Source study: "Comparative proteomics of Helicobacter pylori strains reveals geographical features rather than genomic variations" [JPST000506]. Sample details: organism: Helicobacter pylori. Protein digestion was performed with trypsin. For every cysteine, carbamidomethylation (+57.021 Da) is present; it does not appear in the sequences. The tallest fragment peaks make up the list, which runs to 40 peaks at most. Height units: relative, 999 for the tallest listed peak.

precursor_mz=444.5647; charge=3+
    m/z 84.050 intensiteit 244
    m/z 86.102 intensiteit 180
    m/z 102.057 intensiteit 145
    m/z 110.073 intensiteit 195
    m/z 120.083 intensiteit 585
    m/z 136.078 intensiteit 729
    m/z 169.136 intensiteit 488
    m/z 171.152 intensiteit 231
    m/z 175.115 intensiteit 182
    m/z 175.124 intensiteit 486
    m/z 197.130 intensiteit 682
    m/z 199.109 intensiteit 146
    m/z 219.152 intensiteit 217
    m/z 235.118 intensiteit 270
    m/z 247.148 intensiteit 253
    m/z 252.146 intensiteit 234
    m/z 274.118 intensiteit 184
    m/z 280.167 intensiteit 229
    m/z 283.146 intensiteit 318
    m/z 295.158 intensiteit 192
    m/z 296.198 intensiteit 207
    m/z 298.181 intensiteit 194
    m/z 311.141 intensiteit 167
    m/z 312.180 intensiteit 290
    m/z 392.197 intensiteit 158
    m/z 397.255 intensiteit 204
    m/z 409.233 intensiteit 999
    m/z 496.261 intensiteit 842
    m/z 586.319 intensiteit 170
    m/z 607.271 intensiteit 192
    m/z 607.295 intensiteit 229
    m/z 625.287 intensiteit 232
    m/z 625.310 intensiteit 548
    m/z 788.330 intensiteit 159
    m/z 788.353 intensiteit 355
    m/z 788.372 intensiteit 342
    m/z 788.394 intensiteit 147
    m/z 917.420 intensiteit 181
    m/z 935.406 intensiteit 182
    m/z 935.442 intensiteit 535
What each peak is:
312.180  y(2)
409.233  y(3)
496.261  y(4)
625.310  y(5)
788.372  y(6)
935.442  y(7)
199.109  b(2)
298.181  b(3)
295.158  y(2)-NH3
607.295  y(5)-H2O
280.167  b(3)-H2O
169.136  internal PV-CO
197.130  internal PV
219.152  internal VF-CO
247.148  internal VF
283.146  internal FY-CO
296.198  internal PVV
311.141  internal FY
102.057  imm E
110.073  imm H
120.083  imm F
136.078  imm Y
ID: TPVVFYESPHR, 99%
Modifications: none; Calculated mass: 1330.6670 Da; Error: +4.0 ppm; Explained intensity: 68%; Cleavages seen: 8 of 10; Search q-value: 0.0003; Organism: Helicobacter pylori; Precursor neutral mass: 1330.672 Da